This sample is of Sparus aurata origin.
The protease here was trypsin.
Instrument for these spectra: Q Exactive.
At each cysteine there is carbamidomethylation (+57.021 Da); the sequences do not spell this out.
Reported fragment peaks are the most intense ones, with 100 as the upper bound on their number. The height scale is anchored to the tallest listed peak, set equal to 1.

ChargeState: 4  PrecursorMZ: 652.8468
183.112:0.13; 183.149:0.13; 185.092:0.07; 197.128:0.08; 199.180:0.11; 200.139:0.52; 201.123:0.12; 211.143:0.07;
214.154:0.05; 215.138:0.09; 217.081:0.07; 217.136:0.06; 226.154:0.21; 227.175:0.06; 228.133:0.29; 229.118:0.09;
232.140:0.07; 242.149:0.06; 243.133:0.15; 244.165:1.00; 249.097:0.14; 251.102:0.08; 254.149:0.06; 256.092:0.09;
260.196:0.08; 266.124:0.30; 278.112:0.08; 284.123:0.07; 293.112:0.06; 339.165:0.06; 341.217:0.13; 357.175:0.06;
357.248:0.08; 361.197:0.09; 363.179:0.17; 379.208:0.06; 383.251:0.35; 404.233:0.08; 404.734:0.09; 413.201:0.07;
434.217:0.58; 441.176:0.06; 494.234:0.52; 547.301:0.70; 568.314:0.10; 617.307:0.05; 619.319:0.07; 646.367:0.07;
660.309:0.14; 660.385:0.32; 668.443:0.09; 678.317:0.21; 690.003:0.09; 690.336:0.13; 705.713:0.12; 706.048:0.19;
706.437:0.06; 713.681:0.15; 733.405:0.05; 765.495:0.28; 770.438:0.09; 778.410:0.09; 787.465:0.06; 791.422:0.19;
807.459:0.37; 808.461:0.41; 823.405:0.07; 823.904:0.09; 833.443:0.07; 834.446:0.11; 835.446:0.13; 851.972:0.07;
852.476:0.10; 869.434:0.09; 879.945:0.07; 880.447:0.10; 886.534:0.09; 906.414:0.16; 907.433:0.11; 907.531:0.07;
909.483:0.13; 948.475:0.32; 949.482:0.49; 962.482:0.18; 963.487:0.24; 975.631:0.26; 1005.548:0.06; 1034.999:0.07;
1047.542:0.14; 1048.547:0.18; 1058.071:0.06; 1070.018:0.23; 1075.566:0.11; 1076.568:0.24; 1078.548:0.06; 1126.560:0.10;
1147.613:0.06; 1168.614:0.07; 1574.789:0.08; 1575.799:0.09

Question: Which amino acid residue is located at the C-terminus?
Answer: The residue is lysine (K).

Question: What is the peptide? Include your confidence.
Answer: HQLDPSIDYKVEREEVEALLPK [99%]

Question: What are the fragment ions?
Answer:
226.154	y2-H2O
244.165	y2
249.097	b2-NH3
266.124	b2
357.175	int QLD
357.248	y3
361.197	b3-H2O
379.208	b3
413.201	int LDPS
494.234	b4
568.314	y14³⁺
660.309	b6-H2O
678.317	b6
690.003	b17³⁺
690.336	b17³⁺ iso1
705.713	y18³⁺
706.048	y18³⁺ iso1
713.681	b18³⁺
770.438	y13²⁺
851.972	y14²⁺
852.476	y14²⁺ iso1
909.483	y15²⁺
1058.071	y18²⁺
1070.018	b18²⁺
1126.560	b19²⁺

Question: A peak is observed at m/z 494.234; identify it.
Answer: m/z 494.234 represents b4, namely the first 4 residues (HQLD), charge 1+.

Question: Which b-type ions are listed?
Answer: b2, b3, b4, b6, b17, b18 and b19.

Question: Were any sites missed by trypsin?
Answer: Number missed: 2, directly after K10 and R13.

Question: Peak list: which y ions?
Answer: y2, y3, y13, y14, y15 and y18.